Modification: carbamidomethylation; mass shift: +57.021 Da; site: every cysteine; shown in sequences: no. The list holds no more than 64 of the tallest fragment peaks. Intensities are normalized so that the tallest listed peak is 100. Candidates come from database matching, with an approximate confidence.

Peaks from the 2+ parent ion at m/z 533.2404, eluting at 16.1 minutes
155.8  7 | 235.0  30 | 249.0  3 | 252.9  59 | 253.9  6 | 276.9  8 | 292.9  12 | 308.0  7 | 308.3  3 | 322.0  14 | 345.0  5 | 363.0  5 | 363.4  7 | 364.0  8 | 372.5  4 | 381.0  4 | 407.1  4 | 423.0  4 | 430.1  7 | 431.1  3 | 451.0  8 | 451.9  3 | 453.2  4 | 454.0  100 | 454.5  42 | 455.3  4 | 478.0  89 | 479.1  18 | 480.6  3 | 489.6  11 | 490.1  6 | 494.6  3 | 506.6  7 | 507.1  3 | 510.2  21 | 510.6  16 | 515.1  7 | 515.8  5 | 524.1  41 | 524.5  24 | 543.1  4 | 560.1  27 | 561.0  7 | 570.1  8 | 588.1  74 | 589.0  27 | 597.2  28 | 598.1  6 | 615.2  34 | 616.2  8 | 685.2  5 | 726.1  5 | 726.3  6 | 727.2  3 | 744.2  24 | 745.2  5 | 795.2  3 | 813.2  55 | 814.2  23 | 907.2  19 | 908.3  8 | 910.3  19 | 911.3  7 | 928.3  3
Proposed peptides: {"SAYEHPQPH": "99%"}
Modifications: none
Formula: C47H64N14O15
Calculated mass: 1064.4676 Da
Bonds covered: 8 of 8
Measured neutral mass: 1064.466 Da
Specificity: one end was not made by the enzyme
Stretches of unproven order: none
Labelled peaks:
155.8,y1+
252.9,y2+
381.0,y3+
478.0,y4+
615.2,y5+
308.0,y5++
744.2,y6+
372.5,y6++
907.2,y7+
454.0,y7++
489.6,y8++
322.0,b3+
451.0,b4+
588.1,b5+
685.2,b6+
813.2,b7+
910.3,b8+
235.0,y2-H2O+
363.0,y3-H2O+
597.2,y5-H2O+
570.1,b5-H2O+
795.2,b7-H2O+
423.0,a4+
560.1,a5+
524.1,prec-H2O++
451.9,b4+ isotope
479.1,y4+ isotope
589.0,b5+ isotope
616.2,y5+ isotope
745.2,y6+ isotope
814.2,b7+ isotope
908.3,y7+ isotope
911.3,b8+ isotope

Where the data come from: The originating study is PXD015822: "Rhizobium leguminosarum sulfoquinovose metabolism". The sample analysed here came from Rhizobium cf. leguminosarum. Conditions of this sample: material: whole cell lysate; treatment: sulfoquinovose. Enzyme: trypsin. Acquired on LTQ Orbitrap Elite with CID. Low-resolution MS/MS; allow 0.5 m/z on fragment masses.